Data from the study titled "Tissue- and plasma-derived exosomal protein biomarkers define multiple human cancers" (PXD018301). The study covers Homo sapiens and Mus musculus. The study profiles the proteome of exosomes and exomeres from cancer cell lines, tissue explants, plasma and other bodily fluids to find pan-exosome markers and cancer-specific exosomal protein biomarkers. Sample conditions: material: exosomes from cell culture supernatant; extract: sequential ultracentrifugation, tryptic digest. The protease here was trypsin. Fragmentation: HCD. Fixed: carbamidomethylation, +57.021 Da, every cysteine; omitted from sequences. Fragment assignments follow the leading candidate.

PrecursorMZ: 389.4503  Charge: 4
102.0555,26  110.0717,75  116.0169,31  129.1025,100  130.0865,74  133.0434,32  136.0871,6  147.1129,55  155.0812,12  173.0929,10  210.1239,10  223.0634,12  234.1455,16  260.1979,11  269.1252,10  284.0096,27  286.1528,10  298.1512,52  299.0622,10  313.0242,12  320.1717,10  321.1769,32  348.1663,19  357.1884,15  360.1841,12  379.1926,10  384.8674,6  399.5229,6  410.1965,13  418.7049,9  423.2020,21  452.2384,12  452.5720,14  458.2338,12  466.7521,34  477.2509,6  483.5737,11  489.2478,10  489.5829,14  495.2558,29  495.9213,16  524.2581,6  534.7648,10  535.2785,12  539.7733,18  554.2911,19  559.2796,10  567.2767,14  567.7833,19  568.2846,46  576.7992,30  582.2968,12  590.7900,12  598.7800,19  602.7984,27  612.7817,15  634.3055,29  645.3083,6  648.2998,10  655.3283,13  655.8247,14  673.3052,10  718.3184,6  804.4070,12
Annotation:
ion	m/z
imm. E	102.0555
imm. H	110.0717
y1-H2O	129.1025
y1-NH3	130.0865
imm. C(cam)	133.0434
y1	147.1129
a2	173.0929
y2	260.1979
b3	357.1884
b9(3+)	360.1841
b10(3+)	379.1926
b7-NH3(2+)	410.1965
b7(2+)	418.7049
y11(3+)	452.2384
y11(3+) iso1	452.5720
y8-NH3(2+)	458.2338
y8(2+)	466.7521
y4	477.2509
y12(3+)	495.2558
y9(2+)	535.2785
b9(2+)	539.7733
b10-H2O(2+)	559.2796
b10(2+)	568.2846
b11(2+)	648.2998
Proposed sequence: AEREHGRLEGCLK, probability 0.99
Formula: C63H107N23O21S
Mass error: -0.7 ppm
Share of listed intensity explained: 51%
Bonds covered: 10 of 12
Protein: C-type lectin domain family 11 member A (CLEC11A, Q9Y240)
Organism: Homo sapiens
Measured neutral mass: 1553.772 Da